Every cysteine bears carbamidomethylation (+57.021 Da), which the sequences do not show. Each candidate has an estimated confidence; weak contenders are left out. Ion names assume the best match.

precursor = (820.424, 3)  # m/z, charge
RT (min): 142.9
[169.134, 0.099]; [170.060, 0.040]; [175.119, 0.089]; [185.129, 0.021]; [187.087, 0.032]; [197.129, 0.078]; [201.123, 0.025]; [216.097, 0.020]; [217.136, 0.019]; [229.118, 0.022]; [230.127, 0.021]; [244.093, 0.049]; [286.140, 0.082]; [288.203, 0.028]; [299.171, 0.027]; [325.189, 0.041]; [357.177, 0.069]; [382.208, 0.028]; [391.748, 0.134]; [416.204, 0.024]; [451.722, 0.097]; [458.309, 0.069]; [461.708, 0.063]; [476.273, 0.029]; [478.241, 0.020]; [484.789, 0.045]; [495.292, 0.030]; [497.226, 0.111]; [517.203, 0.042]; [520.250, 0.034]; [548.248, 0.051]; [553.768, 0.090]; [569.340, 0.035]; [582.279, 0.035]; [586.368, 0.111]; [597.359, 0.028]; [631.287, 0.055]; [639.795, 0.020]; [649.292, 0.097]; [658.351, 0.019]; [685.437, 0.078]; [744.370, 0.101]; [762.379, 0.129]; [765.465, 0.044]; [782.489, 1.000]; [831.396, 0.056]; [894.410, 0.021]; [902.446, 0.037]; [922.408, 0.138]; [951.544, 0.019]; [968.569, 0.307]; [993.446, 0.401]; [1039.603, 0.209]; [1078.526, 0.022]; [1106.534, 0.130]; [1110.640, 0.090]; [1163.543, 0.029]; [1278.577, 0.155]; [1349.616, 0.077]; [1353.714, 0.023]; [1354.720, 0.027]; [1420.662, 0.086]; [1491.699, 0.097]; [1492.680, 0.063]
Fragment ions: 175.119 (y1); 185.129 (internal AL); 197.129 (a2); 244.093 (internal GDA); 286.140 (internal LGD); 288.203 (y2); 299.171 (internal QGL); 325.189 (internal PVQ); 357.177 (internal ALGD); 382.208 (internal PVQG); 391.748 (y7++); 458.309 (y4); 461.708 (b8++); 476.273 (y8-NH3++); 484.789 (y8++); 495.292 (internal PVQGL); 497.226 (b9++); 520.250 (a5); 548.248 (b5); 553.768 (b10++); 569.340 (y5-NH3); 582.279 (b11++); 586.368 (y5); 631.287 (b6-H2O); 639.795 (b12++); 649.292 (b6); 685.437 (y6); 744.370 (b7-H2O); 762.379 (b7); 765.465 (y7-NH3); 782.489 (y7); 894.410 (a8); 922.408 (b8); 951.544 (y8-NH3); 968.569 (y8); 993.446 (b9); 1039.603 (y9); 1106.534 (b10); 1110.640 (y10); 1163.543 (b11); 1278.577 (b12); 1349.616 (b13); 1353.714 (y13); 1354.720 (y13 13C); 1420.662 (b14); 1491.699 (b15)
First choice: [-17.0265]-QIEGHTICALGDAAAWPVQGLIR
Confidence: 99%
Other contenders: none in contention
Chemical formula: C109H171N31O32S; Monoisotopic mass: 2458.2427 Da; Intensity explained: 87%; Backbone bonds with an ion: 17 of 22

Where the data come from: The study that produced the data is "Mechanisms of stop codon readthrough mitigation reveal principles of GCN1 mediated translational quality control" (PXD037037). The study covers Caenorhabditis elegans and Homo sapiens. Digested with trypsin. MS/MS on Q Exactive HF, fragmentation by HCD.